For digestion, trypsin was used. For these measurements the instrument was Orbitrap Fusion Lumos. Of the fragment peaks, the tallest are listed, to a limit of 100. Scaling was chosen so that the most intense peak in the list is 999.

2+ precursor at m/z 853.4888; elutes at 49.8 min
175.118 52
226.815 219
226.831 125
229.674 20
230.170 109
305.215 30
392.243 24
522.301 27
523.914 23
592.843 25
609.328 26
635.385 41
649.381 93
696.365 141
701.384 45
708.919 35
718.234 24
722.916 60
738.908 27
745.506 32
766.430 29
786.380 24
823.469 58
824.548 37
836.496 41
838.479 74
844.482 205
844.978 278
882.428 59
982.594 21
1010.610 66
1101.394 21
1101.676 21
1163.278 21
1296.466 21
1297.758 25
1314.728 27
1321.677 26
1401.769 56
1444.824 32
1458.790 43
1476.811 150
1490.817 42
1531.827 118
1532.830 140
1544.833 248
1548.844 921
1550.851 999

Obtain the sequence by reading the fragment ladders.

At charge 2+, a precursor m/z of 853.4888 gives a neutral mass of 1704.963 Da.

We read the y series from the C-terminus, starting from water plus a proton (19.018):
y1 175.118: +156.100 = R
y 522.301: +347.183 = a gap, not read here
y 609.328: +87.027 = S
y 696.365: +87.037 = S
y 882.428: +186.063 = a gap that may be W, or A + D, or E + G (this step gives no order)
y 1314.728: +432.300 = K(+304.21)
Intact peptide (MH+) less the final y ion: 391.24 = S with the terminal +304.21

In the b series, reading runs from the N-terminus and begins at a proton (1.007):
b1 392.243: +391.236 = S with the terminal +304.21
b2 824.548: +432.305 = K(+304.21)
b 1010.610: +186.062 = a gap that may be W, or A + D, or E + G (this step gives no order)
b 1297.758: +287.148 = a gap that may be M + R (this step gives no order)
b 1444.824: +147.066 = F
From the final b ion to the full peptide (MH+, water subtracted): 243.14 = a gap that may be R + S (this step gives no order)

Across the two ladders, b 1297.758 to the complement of y 522.301: 113.08 = L/I
Across the two ladders, b 1444.824 to the complement of y 175.118: 87.04 = S

These steps get as far as (+304.21)-SK(+304.21)<186.062>SSLFSR, leaving the gaps open. L stands for leucine or isoleucine, which have the same mass.

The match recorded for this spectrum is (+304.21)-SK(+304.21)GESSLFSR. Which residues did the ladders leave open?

186.062 = GE (calculated 186.064)
Total: 1704.966 Da calculated, 1704.963 Da from the precursor.

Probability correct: 99%
Annotated peaks: y1 at 175.118, y4 at 522.301, y5 at 609.328, y6 at 696.365, y8 at 882.428, y9 at 1314.728, b1 at 392.243, b2 at 824.548, b4 at 1010.610, b6++ at 592.843, b7 at 1297.758, b7++ at 649.381, b8 at 1444.824, b8++ at 722.916, b9++ at 766.430, prec-H2O++ at 844.482, prec-NH3++ at 844.978, intact tag at 305.215